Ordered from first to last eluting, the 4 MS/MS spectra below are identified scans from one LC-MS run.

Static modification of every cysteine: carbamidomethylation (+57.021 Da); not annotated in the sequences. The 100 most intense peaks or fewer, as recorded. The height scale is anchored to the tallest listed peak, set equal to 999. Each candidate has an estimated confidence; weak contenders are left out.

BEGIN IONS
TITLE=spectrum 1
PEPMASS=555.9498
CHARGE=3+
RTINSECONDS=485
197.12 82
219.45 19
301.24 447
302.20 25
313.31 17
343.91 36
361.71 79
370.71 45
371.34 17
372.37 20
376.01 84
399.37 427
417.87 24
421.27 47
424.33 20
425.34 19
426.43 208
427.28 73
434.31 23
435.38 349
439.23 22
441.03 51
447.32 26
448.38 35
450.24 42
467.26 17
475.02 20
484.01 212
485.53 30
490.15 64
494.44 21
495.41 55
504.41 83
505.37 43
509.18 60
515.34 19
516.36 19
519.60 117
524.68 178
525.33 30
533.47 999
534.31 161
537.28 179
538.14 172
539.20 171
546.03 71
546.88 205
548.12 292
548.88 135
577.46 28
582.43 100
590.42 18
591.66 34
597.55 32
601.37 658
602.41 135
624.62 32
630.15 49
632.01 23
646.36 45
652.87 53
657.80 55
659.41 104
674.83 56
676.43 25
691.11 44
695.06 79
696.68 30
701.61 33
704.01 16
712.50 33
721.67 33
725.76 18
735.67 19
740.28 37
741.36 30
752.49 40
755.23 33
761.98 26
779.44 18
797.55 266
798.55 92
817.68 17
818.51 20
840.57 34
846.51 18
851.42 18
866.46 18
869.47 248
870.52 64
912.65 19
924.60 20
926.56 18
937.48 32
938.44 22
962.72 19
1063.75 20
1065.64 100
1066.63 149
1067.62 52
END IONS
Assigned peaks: y6++ = 301.24 | b10++ = 370.71 | y3 = 376.01 | y8++ = 399.37 | b11-H2O++ = 426.43 | b11++ = 435.38 | y4 = 447.32 | b12++ = 484.01 | y5 = 504.41 | b13++ = 533.47 | y6 = 601.37 | y6 isotope = 602.41 | b10 = 740.28 | y8 = 797.55 | y8 isotope = 798.55 | b11 = 869.47 | b11 isotope = 870.52 | y9 = 926.56 | b13 = 1065.64
Possible sequences:
1) KGGGGTGPGAEPVPGASNR (prob. 0.99)
Molecular formula: C68H112N24O25 | Mass error: +2.7 ppm | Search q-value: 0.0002

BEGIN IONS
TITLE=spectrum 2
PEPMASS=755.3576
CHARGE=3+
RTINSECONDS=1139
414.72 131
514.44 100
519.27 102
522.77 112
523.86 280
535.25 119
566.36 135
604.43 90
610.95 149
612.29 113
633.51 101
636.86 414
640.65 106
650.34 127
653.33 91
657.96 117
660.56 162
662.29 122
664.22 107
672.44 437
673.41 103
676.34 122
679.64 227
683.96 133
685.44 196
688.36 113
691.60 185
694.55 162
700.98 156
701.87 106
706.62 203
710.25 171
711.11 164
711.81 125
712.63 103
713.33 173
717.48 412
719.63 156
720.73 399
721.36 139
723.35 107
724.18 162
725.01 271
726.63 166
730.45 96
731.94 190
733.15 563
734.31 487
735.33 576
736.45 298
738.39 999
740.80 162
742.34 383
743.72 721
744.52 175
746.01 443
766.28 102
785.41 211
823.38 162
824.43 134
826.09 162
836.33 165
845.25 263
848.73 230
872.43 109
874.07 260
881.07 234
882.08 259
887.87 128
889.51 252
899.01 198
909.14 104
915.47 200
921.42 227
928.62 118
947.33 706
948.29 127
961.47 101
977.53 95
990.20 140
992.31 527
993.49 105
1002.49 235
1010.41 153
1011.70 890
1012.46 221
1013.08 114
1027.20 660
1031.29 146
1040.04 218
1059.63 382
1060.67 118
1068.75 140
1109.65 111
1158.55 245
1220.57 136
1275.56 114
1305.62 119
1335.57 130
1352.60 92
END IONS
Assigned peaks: b8++ = 522.77 | y5 = 604.43 | y11++ = 610.95 | b10++ = 636.86 | b11++ = 672.44 | y12++ = 679.64 | y6 = 735.33 | y6 isotope = 736.45 | y13++ = 743.72 | y15++ or b7-H2O = 889.51 | y8 = 921.42 | y16++ = 947.33 | y9 = 992.31 | y9 isotope = 993.49 | y17++ = 1011.70 | b18++ = 1059.63 | y11 = 1220.57
Possible sequences:
1) NKEDQYEHLDAADMTKVEK (prob. 0.99)
Molecular formula: C95H150N26O36S | Mass error: +3.7 ppm | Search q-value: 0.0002

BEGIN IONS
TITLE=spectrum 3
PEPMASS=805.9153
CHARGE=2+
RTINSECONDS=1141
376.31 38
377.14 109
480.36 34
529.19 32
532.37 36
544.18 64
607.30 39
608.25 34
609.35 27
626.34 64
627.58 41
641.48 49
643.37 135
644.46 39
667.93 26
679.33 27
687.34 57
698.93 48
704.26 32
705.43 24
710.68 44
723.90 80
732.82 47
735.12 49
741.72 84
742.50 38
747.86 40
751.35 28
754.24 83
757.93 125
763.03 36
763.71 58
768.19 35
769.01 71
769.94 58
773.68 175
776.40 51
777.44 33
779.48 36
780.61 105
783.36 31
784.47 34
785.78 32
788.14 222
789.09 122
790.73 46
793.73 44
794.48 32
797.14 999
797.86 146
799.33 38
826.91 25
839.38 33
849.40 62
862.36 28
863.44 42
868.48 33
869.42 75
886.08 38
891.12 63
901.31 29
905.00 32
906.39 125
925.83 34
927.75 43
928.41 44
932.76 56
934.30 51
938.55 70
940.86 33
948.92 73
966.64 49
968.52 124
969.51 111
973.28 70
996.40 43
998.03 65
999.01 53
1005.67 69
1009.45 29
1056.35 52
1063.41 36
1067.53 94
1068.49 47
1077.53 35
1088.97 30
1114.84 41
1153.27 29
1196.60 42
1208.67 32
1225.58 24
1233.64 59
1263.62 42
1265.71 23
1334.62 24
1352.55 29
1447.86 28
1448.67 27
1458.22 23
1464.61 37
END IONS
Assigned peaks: b5 = 544.18 | b6-NH3 = 626.34 | b6 = 643.37 | b6 isotope = 644.46 | y13++ = 741.72 | b7-H2O = 754.24 | precursor-H2O++ = 797.14 | precursor-NH3++ = 797.86 | y7 = 839.38 | b8-H2O = 868.48 | b8-NH3 = 869.42 | y8 = 968.52 | y9 = 1067.53 | y9 isotope = 1068.49 | b11-NH3 = 1263.62 | b12-NH3 = 1334.62
Possible sequences:
1) QSLSKVENACYALK (prob. 0.99)
Molecular formula: C69H115N19O23S | Mass error: +1.6 ppm | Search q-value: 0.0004

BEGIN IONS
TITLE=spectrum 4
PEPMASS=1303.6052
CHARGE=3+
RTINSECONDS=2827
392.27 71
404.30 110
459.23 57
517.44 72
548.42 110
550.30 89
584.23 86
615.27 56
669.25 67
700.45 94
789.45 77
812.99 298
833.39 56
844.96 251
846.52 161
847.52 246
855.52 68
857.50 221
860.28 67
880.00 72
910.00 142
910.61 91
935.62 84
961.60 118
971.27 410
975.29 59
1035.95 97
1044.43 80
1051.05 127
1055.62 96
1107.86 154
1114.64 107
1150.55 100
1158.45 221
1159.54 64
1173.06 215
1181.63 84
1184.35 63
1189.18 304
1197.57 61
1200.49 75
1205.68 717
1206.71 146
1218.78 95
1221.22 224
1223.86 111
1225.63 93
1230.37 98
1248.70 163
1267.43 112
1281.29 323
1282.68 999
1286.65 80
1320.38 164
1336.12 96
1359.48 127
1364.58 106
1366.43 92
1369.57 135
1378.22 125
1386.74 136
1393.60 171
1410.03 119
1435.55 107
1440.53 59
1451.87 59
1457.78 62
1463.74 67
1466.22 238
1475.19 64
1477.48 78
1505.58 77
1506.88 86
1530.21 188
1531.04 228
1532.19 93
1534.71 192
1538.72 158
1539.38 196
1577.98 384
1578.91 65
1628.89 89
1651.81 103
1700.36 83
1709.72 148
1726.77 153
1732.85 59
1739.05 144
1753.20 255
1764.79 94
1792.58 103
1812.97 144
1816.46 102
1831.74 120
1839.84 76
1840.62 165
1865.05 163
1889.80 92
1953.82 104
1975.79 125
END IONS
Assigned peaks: y3 = 404.30 | y4 = 517.44 | y13++ = 789.45 | b7 = 833.39 | y7 = 846.52 | y15++ = 910.00 | y8 = 961.60 | y10-NH3 = 1205.68 | y10-NH3 isotope = 1206.71 | b21++ = 1223.86 | y24++ = 1410.03 | y12 = 1463.74 | b12 = 1477.48 | y26++ = 1538.72 | y13 = 1577.98 | y13 isotope = 1578.91 | b30++ = 1753.20 | b15 = 1792.58 | y31++ = 1839.84 | y32++ = 1889.80
Possible sequences:
1) MVDEDQDEEEEKDSILGQLQNLQNM[+15.9949]DLDTIKEK (prob. 0.85)
2) M[+15.9949]VDEDQDEEEEKDSILGQLQNLQNMDLDTIKEK (prob. 0.05)
Molecular formula: C160H262N42O67S2 | Mass error: +2.8 ppm | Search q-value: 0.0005

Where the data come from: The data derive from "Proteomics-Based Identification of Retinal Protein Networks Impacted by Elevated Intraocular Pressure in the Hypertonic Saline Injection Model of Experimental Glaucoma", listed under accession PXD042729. Sample species: Rattus norvegicus. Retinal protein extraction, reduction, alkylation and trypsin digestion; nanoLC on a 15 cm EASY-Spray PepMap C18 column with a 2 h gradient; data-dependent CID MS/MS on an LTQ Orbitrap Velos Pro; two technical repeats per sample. The sample: strain: Brown Norway; material: retina; health: ocular hypertension; treatment: hypertonic saline episcleral vein injection; time: 3 weeks after ocular hypertension. The protease here was trypsin. Instrument: LTQ Orbitrap Velos. Fragments were measured at unit resolution, so match them within 0.5 m/z.